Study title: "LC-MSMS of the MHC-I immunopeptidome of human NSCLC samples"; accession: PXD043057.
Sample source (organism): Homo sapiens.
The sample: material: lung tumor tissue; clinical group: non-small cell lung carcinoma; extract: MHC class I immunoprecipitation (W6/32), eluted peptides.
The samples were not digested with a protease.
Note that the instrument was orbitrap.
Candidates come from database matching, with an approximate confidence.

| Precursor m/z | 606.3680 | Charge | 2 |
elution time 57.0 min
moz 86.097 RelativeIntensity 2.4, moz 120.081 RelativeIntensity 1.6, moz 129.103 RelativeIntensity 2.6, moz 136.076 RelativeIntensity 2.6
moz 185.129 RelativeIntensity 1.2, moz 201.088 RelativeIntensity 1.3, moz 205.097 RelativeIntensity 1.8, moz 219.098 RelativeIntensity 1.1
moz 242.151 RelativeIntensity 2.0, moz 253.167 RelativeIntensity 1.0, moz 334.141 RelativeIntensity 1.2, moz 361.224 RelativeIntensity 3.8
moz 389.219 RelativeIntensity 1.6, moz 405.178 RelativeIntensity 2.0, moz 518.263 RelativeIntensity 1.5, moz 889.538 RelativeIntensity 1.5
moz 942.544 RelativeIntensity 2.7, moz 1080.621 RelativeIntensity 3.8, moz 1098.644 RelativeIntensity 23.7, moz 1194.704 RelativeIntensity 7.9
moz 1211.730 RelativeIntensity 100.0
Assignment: LRYSKLYRL
P(correct): 90%
Chemical formula: C57H94N16O13; Calculated monoisotopic mass: 1210.7186 Da; Error: +2.3 ppm; Share of listed intensity explained: 81%; Cleavages seen: 3 of 8; Species: Homo sapiens; Neutral mass: 1210.721 Da; Residues the ladder does not order: Y3-R8
Assignments:
moz 86.097 RelativeIntensity 2.4 ann imm L/I, moz 120.081 RelativeIntensity 1.6 ann unknown, moz 129.103 RelativeIntensity 2.6 ann unknown, moz 136.076 RelativeIntensity 2.6 ann imm Y
moz 185.129 RelativeIntensity 1.2 ann unknown, moz 201.088 RelativeIntensity 1.3 ann unknown, moz 205.097 RelativeIntensity 1.8 ann unknown, moz 219.098 RelativeIntensity 1.1 ann unknown
moz 242.151 RelativeIntensity 2.0 ann unknown, moz 253.167 RelativeIntensity 1.0 ann b2-NH3, moz 334.141 RelativeIntensity 1.2 ann unknown, moz 361.224 RelativeIntensity 3.8 ann unknown
moz 389.219 RelativeIntensity 1.6 ann unknown, moz 405.178 RelativeIntensity 2.0 ann unknown, moz 518.263 RelativeIntensity 1.5 ann unknown, moz 889.538 RelativeIntensity 1.5 ann unknown
moz 942.544 RelativeIntensity 2.7 ann y7, moz 1080.621 RelativeIntensity 3.8 ann b8, moz 1098.644 RelativeIntensity 23.7 ann y8, moz 1194.704 RelativeIntensity 7.9 ann unknown
moz 1211.730 RelativeIntensity 100.0 ann prec